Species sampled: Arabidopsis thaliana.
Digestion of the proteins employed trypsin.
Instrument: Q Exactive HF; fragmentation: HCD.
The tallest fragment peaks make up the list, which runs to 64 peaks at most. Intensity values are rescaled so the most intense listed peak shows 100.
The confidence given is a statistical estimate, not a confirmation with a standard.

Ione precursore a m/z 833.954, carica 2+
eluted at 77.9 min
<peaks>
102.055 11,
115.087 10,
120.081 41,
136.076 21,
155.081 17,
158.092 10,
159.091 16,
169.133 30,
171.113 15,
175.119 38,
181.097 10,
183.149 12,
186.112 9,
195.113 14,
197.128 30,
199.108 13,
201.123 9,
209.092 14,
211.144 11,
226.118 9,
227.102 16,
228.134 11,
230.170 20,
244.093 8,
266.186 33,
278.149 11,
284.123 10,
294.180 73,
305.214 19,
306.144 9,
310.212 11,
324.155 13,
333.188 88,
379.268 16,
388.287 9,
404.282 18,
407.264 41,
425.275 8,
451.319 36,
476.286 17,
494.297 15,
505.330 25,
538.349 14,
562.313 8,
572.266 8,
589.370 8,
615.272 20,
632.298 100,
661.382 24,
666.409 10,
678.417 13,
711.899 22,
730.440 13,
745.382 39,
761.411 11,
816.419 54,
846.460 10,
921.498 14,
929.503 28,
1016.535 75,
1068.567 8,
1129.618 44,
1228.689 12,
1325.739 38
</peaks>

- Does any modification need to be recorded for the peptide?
  Yes - acetylation on the N-terminus.

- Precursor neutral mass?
  A neutral mass of 1665.893 Da follows from (m/z − 1.00728) × 2.

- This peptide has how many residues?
  16 residues in total.

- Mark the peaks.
  175.12 y1
333.19 y3
632.30 y6
745.38 y7
816.42 y8
929.50 y9
1016.54 y10
1129.62 y11
1228.69 y12
1325.74 y13
711.90 y14++
158.09 y1-NH3
615.27 y6-NH3
227.10 b2-H2O
324.16 b3-H2O
169.13 int PV-CO
171.11 int TP-CO
181.10 int TP-H2O
183.15 int LP-CO
195.11 int PP
197.13 int PV
199.11 int TP
201.12 int LS
211.14 int LP
294.18 int PPV
310.21 int PVL
407.26 int PPVL
494.30 int PPVLS

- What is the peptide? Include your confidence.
  (+42.01)-TTPPVLSLALPSDTGR, probability 99%

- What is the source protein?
  Pyridoxal kinase (PK, Q8W1X2), residues 2 to 17; number of other genes with the same peptide: 1.

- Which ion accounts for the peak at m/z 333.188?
  The ion observed at m/z 333.188 is y3. It represents the last 3 residues (TGR), charge 1+.

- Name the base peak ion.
  The ion at m/z 632.298 is y6, corresponding to the last 6 residues (PSDTGR), charge 1+.

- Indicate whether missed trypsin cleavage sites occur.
  Zero.